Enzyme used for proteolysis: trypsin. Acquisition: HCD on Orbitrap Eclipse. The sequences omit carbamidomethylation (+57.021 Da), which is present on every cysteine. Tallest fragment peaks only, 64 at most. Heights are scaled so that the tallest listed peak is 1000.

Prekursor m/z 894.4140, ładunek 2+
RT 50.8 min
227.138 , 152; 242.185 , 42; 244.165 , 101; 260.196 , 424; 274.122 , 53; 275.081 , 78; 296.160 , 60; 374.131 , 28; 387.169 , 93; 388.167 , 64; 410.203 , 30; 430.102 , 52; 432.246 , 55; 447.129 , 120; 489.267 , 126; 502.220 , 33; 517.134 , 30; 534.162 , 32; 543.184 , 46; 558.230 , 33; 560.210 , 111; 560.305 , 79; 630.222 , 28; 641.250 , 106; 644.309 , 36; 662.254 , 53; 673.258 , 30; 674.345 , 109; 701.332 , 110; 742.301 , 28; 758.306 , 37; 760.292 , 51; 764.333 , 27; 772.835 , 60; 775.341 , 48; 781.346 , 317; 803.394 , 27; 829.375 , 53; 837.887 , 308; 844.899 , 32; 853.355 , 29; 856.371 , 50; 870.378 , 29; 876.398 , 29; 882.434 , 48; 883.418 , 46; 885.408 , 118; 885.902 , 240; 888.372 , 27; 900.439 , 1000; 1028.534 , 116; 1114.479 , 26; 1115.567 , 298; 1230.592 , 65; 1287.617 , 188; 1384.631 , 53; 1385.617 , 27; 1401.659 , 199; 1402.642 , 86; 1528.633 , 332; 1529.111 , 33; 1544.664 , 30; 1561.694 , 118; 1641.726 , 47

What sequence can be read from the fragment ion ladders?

For precursor m/z 894.4140 and charge 2+: neutral mass 1786.813 Da.

Take water plus a proton (19.018) as the start and read the y series from the C-terminus:
y2 260.196: +241.178 = possibly K + L/I (order not shown)
y4 432.246: +172.050 = possibly D + G (order not shown)
y5 489.267: +57.021 = G
y6 560.305: +71.038 = A
y7 674.345: +114.040 = N
y8 803.394: +129.049 = E
y9 900.439: +97.045 = P
y10 1028.534: +128.095 = K
y11 1115.567: +87.033 = S
y12 1230.592: +115.025 = D
y13 1287.617: +57.025 = G
y14 1401.659: +114.042 = N
y15 1561.694: +160.035 = C(+57.02)
MH+ - last y ion: 226.13 = residues not identified by this step

b ions: N-terminus first, starting mass one proton (1.007):
b? 227.138: +226.131 = residues not identified by this step
b? 387.169: +160.031 = C(+57.02)
b? 558.230: +171.061 = possibly G + N (order not shown)
b? 673.258: +115.028 = D
b? 760.292: +87.034 = S
b? 1114.479: +354.187 = residues not identified by this step
b? 1528.633: +414.154 = residues not identified by this step
b? 1641.726: +113.093 = L/I
Remaining mass between the last b ion and MH+ - H2O: 128.08 = K

The steps fix [226.131 Da]CNGDSKPENAG[172.050 Da]LK, where a mass stands for residues that they leave open. Any L could be I.

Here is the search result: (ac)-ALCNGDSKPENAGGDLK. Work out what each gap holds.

(ac)-AL weighs 226.132, for the gap of 226.131.
GD weighs 172.048, for the gap of 172.050.
The peptide's calculated mass is 1786.816 Da.

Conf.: confident
Ion assignments:
  227.138 b2
  242.185 y2-H2O
  260.196 y2
  274.122 internal-LC
  275.081 internal-CN
  374.131 internal-NGDS
  387.169 b3
  388.167 internal-LCN
  432.246 y4
  447.129 internal-CNGD
  489.267 y5
  558.230 b5
  560.305 y6
  644.309 y13^2+
  673.258 b6
  674.345 y7
  701.332 y14^2+
  760.292 b7
  772.835 y15-NH3^2+
  781.346 y15^2+
  803.394 y8
  829.375 y16-NH3^2+
  837.887 y16^2+
  870.378 b8-H2O
  882.434 y9-H2O
  883.418 y9-NH3
  885.408 parent-H2O^2+
  885.902 parent-NH3^2+
  900.439 y9
  1028.534 y10
  1114.479 b10
  1115.567 y11
  1230.592 y12
  1287.617 y13
  1384.631 y14-NH3
  1401.659 y14
  1528.633 b15
  1544.664 y15-NH3
  1561.694 y15
  1641.726 b16